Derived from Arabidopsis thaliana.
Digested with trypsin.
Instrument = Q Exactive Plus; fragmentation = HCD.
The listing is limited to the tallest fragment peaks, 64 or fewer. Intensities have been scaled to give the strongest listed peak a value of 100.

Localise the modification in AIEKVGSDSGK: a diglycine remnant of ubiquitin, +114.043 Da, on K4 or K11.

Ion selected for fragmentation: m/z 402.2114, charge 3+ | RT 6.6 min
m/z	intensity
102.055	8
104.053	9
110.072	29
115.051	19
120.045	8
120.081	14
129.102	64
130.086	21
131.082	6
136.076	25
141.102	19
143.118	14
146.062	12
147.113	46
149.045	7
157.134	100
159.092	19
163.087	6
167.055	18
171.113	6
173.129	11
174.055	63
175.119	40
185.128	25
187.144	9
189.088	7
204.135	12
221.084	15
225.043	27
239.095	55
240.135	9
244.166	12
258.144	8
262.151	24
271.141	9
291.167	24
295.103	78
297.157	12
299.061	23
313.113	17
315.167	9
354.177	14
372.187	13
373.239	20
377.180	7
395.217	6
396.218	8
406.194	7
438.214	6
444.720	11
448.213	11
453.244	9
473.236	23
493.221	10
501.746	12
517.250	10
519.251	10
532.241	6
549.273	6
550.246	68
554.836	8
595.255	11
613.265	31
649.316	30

Take y1+ at 147.113, y6+ at 550.246 and y7+ at 649.316: this evidence fits K4 and not K11. The modification is placed on K4, which gives AIEK(+114.04)VGSDSGK.

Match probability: 0.99
Annotation: Imm-E 102.055, y1-H2O+ 129.102, y1-NH3+ 130.086, y1+ 147.113, a2+ 157.134, b2+ 185.128, y2+ 204.135, y3+ 291.167, y4+ 406.194, y5+ 493.221, y9-H2O++ 501.746, y6-H2O+ 532.241, y6+ 550.246, y7+ 649.316